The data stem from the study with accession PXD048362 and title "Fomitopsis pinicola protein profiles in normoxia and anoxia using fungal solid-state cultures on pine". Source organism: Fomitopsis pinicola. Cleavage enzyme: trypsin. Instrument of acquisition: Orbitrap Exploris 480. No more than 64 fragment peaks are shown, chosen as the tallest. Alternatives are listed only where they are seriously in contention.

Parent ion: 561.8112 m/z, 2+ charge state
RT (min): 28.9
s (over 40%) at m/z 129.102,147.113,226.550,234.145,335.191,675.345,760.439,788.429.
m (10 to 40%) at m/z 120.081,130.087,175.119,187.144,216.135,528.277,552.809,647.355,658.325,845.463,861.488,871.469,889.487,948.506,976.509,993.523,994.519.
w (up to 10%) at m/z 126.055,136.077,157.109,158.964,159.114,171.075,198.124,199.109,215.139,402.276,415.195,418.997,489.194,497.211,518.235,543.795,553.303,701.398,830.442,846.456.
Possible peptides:
1. REELFITSK, near certain, 99%
Modifications: none | Measured neutral mass: 1121.608 Da | Order taken from the database: R1-E3
Fragment assignments: 120.081 is imm F, 129.102 is y1-H2O, 130.087 is y1-NH3, 147.113 is y1, 187.144 is int. IT-CO, 215.139 is int. IT, 216.135 is y2-H2O, 234.145 is y2, 335.191 is y3, 415.195 is b3, 528.277 is b4, 552.809 is precursor-H2O++, 553.303 is precursor-NH3++, 647.355 is a5, 658.325 is b5-NH3, 675.345 is b5, 760.439 is a6, 788.429 is b6, 861.488 is a7, 871.469 is b7-H2O, 889.487 is b7, 948.506 is y8-H2O, 976.509 is b8